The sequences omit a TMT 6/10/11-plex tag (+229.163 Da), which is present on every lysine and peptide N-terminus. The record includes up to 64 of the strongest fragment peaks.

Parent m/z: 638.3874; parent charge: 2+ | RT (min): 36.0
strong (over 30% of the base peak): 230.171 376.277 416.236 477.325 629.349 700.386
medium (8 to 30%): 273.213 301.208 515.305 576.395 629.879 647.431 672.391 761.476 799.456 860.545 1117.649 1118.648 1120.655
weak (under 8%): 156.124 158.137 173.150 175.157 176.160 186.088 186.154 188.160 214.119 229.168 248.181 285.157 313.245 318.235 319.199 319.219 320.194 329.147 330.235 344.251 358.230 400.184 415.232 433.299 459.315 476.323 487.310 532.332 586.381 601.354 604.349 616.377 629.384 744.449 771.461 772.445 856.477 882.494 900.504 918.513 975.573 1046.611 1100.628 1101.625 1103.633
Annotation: internal NA = 186.088 | internal VN = 214.119 | whole tag = 230.171 | a1+ = 273.213 | internal VNA = 285.157 | b1+ = 301.208 | internal DVN = 329.147 | y1+ = 376.277 | internal DVNA = 400.184 | b2+ = 416.236 | y2-H2O+ = 459.315 | y2+ = 477.325 | a3+ = 487.310 | b3+ = 515.305 | y3+ = 576.395 | a4+ = 601.354 | b4+ = 629.349 | prec-H2O++ = 629.384 | prec-NH3++ = 629.879 | y4+ = 647.431 | a5+ = 672.391 | b5+ = 700.386 | y5-NH3+ = 744.449 | y5+ = 761.476 | a6+ = 771.461 | b6+ = 799.456 | y6+ = 860.545 | b7-H2O+ = 882.494 | b7+ = 900.504 | y7+ = 975.573
Likeliest peptide: ADVNAVTK
Reliability: 99%
Runners-up: nothing close
PTMs: only the fixed ones; Matched intensity: 81%; Stretches of unproven order: none

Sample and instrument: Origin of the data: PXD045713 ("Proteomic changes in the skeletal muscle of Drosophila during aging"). The biological material was derived from Drosophila melanogaster. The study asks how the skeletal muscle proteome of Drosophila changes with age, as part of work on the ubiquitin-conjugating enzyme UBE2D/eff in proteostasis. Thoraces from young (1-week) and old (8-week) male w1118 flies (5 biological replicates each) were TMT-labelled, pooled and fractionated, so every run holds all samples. Sample details: run type: fraction series; strain: w1118; material: thorax (skeletal muscle), male; mixed conditions: age 1 week and 8 weeks; fraction: 15. The digestion used trypsin. Instrument: Orbitrap Fusion, HCD.